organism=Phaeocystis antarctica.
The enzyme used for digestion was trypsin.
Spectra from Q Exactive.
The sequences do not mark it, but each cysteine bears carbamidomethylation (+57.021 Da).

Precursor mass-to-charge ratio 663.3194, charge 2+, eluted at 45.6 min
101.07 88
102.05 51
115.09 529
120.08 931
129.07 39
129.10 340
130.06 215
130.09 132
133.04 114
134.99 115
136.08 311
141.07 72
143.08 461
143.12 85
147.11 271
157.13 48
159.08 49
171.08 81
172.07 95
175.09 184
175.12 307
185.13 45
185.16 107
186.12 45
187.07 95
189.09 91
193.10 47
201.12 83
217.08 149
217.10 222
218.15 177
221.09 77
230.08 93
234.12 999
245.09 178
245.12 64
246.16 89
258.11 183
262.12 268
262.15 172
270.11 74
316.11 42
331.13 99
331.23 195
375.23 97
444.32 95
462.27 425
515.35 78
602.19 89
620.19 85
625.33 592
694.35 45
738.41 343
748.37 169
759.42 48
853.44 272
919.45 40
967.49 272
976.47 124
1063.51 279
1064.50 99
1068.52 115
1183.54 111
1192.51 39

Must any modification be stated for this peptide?
No.

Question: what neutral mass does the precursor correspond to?
Multiplying (m/z − 1.00728) by 2 gives a neutral mass of 1324.624 Da.

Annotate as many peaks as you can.
y1 +R: 175.12
y2 +S: 262.15
y3 +L: 375.23
y4 +S: 462.27
y5 +Y: 625.33
y6 +L: 738.41
y7 +D: 853.44
y8 +N: 967.49
y9 +T: 1068.52
b2 +AA: 143.08
b3 +D: 258.11
b10: 1064.50
y2-NH3: 245.12
a2: 115.09
int(DTN): 331.13
immonium Y: 136.08

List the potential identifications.
1) AADTNDLYSLSR (0.99)

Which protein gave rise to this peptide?
2-oxoacid dehydrogenase acyltransferase catalytic domain-containing protein (PANT1444_LOCUS6240, A0A7S0ECH2), residues 131 to 142.

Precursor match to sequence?
Calculation gives m/z 663.3202, hence an error of -1.3 ppm.